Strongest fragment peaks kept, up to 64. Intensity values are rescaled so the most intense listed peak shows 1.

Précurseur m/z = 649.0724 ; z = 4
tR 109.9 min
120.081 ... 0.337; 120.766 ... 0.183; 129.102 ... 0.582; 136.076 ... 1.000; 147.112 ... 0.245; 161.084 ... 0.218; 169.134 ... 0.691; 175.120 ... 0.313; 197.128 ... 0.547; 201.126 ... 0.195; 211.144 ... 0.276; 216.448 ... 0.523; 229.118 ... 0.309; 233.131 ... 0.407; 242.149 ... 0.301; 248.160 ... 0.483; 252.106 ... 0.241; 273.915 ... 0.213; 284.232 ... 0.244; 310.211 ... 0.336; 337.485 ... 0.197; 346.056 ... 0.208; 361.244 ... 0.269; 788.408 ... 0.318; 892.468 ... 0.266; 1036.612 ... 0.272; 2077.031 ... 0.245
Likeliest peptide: GAINHSALQHYIQDAGETYYLTK (90%)
PTMs: none
Formula: C116H173N31O37
Intensity explained: 37%
Bond coverage: 6 of 22
Protein: DNA helicase (PMI2478, B4EWU5)
Species: Proteus mirabilis
Order taken from the database: G1-I3, N4-Q9, H10-E17, T18-Y20
Peaks accounted for:
| m/z | ion |
|---|---|
| 147.112 | y1+ |
| 248.160 | y2+ |
| 361.244 | y3+ |
| 788.408 | y6+ |
| 242.149 | b3+ |
| 892.468 | b9+ |
| 129.102 | y1-H2O+ |
| 136.076 | imm Y |

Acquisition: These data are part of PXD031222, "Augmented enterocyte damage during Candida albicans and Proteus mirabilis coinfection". The study covers Candida albicans and Proteus mirabilis HI4320. Sample conditions: strain: HI4320; medium: KBM cell culture medium; treatment: none (unconditioned medium); time: 5 h. Enzyme used for proteolysis: trypsin. MS used: Q Exactive HF.